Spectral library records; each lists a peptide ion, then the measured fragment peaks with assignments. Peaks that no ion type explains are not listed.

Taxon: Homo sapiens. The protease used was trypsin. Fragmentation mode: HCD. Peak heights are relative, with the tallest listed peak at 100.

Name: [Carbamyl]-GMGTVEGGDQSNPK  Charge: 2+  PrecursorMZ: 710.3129
moz 147.113; relInt 16; id y1
moz 201.123; relInt 5; id internal-TV
moz 229.117; relInt 6; id internal-VE
moz 232.074; relInt 24; id b2
moz 244.165; relInt 26; id y2
moz 289.097; relInt 22; id b3
moz 358.209; relInt 10; id y3
moz 362.149; relInt 5; id a4
moz 372.133; relInt 53; id b4-18
moz 390.144; relInt 21; id b4
moz 471.198; relInt 23; id b5-18
moz 745.344; relInt 20; id y7
moz 802.368; relInt 77; id y8
moz 913.400; relInt 18; id y9-18
moz 931.410; relInt 100; id y9
moz 1030.479; relInt 43; id y10
moz 1131.521; relInt 6; id y11
moz 1188.542; relInt 11; id y12
Reliability: 99%

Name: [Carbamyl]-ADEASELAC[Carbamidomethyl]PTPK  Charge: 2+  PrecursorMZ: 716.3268
moz 147.113; relInt 16; id y1
moz 215.139; relInt 9; id internal-EL-28
moz 217.082; relInt 9; id internal-SE
moz 226.155; relInt 9; id y2-18
moz 230.077; relInt 39; id b2
moz 243.132; relInt 15; id internal-EL
moz 244.165; relInt 44; id y2
moz 245.077; relInt 38; id internal-DE
moz 316.114; relInt 38; id internal-DEA
moz 331.124; relInt 8; id a3
moz 359.118; relInt 81; id b3
moz 424.255; relInt 16; id y4-18
moz 430.156; relInt 50; id b4
moz 442.267; relInt 33; id y4
moz 499.179; relInt 19; id b5-18
moz 517.190; relInt 9; id b5
moz 584.283; relInt 8; id y5-18
moz 602.297; relInt 61; id y5
moz 628.217; relInt 23; id b6-18
moz 646.234; relInt 8; id b6
moz 673.333; relInt 67; id y6
moz 759.318; relInt 10; id b7
moz 786.418; relInt 50; id y7
moz 915.467; relInt 55; id y8
moz 984.479; relInt 11; id y9-18
moz 1002.491; relInt 100; id y9
moz 1055.512; relInt 9; id y10-18
moz 1073.530; relInt 44; id y10
Reliability: 99%

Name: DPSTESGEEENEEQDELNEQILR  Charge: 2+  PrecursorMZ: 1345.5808
moz 175.119; relInt 54; id y1
moz 185.092; relInt 29; id a2
moz 282.108; relInt 30; id b3-18
moz 288.202; relInt 53; id y2
moz 401.287; relInt 46; id y3
moz 512.200; relInt 31; id b5-18
moz 529.345; relInt 75; id y4
moz 530.210; relInt 48; id b5
moz 617.242; relInt 26; id b6
moz 658.390; relInt 52; id y5
moz 772.431; relInt 100; id y6
moz 803.307; relInt 50; id b8
moz 885.517; relInt 56; id y7
moz 1014.556; relInt 60; id y8
moz 1129.585; relInt 68; id y9
moz 1257.644; relInt 55; id y10
moz 1386.684; relInt 48; id y11
moz 1515.736; relInt 46; id y12
moz 1629.773; relInt 44; id y13
moz 1758.821; relInt 37; id y14
Reliability: 99%

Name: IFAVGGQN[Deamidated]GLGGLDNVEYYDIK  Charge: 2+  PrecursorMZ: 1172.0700
moz 120.081; relInt 53; id imm. F
moz 129.102; relInt 44; id y1-18
moz 130.086; relInt 29; id y1-17
moz 136.076; relInt 29; id imm. Y
moz 143.118; relInt 10; id internal-AV-28
moz 147.113; relInt 40; id y1
moz 171.113; relInt 14; id internal-AV
moz 201.123; relInt 15; id internal-LD-28
moz 228.134; relInt 12; id internal-AVG
moz 229.118; relInt 15; id internal-LD
moz 233.165; relInt 47; id a2
moz 243.108; relInt 9; id internal-GGQ
moz 260.197; relInt 59; id y2
moz 261.159; relInt 85; id b2
moz 332.196; relInt 100; id b3
moz 343.162; relInt 12; id internal-LDN
moz 375.225; relInt 24; id y3
moz 538.286; relInt 47; id y4
moz 701.347; relInt 36; id y5
moz 830.396; relInt 51; id y6
moz 929.456; relInt 14; id y7
moz 1158.532; relInt 35; id y9
moz 1328.629; relInt 36; id y11
moz 1385.658; relInt 58; id y12
moz 1498.737; relInt 15; id y13
moz 1555.769; relInt 40; id y14
moz 1670.773; relInt 15; id y15
moz 1671.772; relInt 28; id y15 isotope
moz 1912.882; relInt 29; id y18
Reliability: 98%

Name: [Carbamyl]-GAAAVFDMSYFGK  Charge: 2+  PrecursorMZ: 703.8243
moz 101.036; relInt 6; id b1
moz 104.053; relInt 3; id imm. M
moz 120.081; relInt 42; id imm. F
moz 129.102; relInt 20; id y1-18
moz 130.087; relInt 6; id y1-17
moz 136.075; relInt 15; id imm. Y
moz 143.118; relInt 3; id internal-AV-28
moz 144.077; relInt 3; id a2
moz 147.113; relInt 15; id y1
moz 171.113; relInt 3; id internal-AV
moz 172.071; relInt 57; id b2
moz 186.124; relInt 6; id y2-18
moz 204.134; relInt 16; id y2
moz 215.115; relInt 12; id a3
moz 243.109; relInt 100; id b3
moz 314.145; relInt 60; id b4
moz 413.211; relInt 11; id b5
moz 514.270; relInt 9; id y4
moz 601.302; relInt 8; id y5
moz 732.335; relInt 13; id y6
moz 847.378; relInt 9; id y7
moz 994.432; relInt 23; id y8
moz 1093.518; relInt 9; id y9
moz 1164.546; relInt 5; id y10
Reliability: 99%